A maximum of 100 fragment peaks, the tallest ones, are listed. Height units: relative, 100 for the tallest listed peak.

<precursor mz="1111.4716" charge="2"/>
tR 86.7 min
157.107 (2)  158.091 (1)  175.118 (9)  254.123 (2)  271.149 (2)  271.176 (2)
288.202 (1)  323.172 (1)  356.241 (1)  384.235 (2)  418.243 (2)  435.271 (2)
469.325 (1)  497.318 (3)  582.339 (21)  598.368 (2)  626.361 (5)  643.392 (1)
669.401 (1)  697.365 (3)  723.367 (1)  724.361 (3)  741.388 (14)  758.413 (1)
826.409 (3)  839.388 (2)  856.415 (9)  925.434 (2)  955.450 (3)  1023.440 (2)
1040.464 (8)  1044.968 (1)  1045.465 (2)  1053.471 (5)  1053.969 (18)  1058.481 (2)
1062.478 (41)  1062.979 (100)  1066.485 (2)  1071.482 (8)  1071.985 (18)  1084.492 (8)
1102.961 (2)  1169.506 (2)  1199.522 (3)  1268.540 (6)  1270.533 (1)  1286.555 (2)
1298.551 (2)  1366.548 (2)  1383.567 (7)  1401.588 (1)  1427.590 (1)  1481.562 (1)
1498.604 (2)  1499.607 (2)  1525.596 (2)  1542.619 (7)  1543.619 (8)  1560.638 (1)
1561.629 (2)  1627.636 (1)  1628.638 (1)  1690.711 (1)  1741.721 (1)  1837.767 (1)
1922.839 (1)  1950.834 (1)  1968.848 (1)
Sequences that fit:
1. RNLLEDDS(+79.97)DEEEDFFLR 0.99
PTMs: phosphorylation on S8 | Chemical formula: C91H137N24O39P | Error: +3.3 ppm | Intensity explained: 78% | Organism: Mus musculus | Neutral mass: 2220.929 Da | Residues the ladder does not order: R1-N2
Assigned peaks: 1062.979 precursor-H3PO4^2 iso1; 1062.478 precursor-H3PO4^2; 582.339 y4; 741.388 b6; 856.415 b7; 175.118 y1; 1084.492 y8; 1040.464 b9-H3PO4; 1543.619 b13-H3PO4 iso1; 1383.567 y11-H3PO4; 1542.619 b13-H3PO4; 1268.540 y10-H3PO4; 626.361 b5; 697.365 y5; 724.361 b6-NH3; 826.409 y6; 497.318 b4; 955.450 y7; 1199.522 y9; 925.434 b8-H3PO4; 1499.607 y12-H3PO4 iso1; 1066.485 y8-H2O; 157.107 y1-H2O; 1169.506 b10-H3PO4; 254.123 b2-NH3; 1498.604 y12-H3PO4; 839.388 b7-NH3; 1102.961 precursor-NH3^2; 271.176 y2-NH3; 435.271 y3; 384.235 b3; 271.149 b2; 598.368 a5; 418.243 y3-NH3; 1298.551 b11-H3PO4; 288.202 y2; 1628.638 y13-H3PO4 iso1; 356.241 a3; 1427.590 b12-H3PO4; 469.325 a4; 1627.636 y13-H3PO4; 158.091 y1-NH3

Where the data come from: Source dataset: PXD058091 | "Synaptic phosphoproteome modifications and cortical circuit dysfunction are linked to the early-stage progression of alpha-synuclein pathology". Sample source (organism): Mus musculus. Recorded for this sample: strain: C57; material: sensorimotor cortex homogenate; treatment: alpha-synuclein preformed fibrils; time: 3 months post-injection; extract: phosphopeptide enrichment (PolyMAC). The proteins underwent trypsin digestion. Instrument used: Orbitrap Fusion Lumos. Fragmentation used: HCD.